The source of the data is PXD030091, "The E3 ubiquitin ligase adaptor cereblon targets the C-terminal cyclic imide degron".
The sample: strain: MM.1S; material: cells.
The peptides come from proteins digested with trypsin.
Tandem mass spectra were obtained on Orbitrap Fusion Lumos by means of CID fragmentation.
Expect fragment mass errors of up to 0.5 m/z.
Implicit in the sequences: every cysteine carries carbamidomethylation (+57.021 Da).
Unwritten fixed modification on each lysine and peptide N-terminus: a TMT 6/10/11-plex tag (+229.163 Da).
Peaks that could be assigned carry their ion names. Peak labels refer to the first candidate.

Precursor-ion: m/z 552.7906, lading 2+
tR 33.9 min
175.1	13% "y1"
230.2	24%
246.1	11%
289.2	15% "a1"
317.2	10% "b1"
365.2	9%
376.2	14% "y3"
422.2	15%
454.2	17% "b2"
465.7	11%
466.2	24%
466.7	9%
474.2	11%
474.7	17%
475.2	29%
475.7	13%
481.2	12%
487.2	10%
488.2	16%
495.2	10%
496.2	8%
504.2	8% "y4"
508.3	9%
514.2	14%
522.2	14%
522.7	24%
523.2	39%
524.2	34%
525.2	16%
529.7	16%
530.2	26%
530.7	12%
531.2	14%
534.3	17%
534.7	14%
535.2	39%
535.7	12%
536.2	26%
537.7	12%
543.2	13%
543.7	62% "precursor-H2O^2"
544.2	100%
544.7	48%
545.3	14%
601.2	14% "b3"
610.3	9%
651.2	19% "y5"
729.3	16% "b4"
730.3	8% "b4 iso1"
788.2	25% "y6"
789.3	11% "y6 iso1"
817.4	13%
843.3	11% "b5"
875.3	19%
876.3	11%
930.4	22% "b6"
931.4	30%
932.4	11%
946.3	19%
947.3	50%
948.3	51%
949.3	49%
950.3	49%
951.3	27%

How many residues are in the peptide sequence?
Number of residues: 7.

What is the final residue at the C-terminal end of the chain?
It is arginine (R).

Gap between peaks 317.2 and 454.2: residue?
A residue mass of 137.1, that of histidine (H), matches the observed gap of 137.0.

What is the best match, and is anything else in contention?
- SHFQNSR (95%)

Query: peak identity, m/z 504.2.
The peak at m/z 504.2 is the ion y4, which here means the last 4 residues (QNSR), charge 1+.

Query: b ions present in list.
b1, b2, b3, b4, b5 and b6.

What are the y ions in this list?
y1, y3, y4, y5 and y6.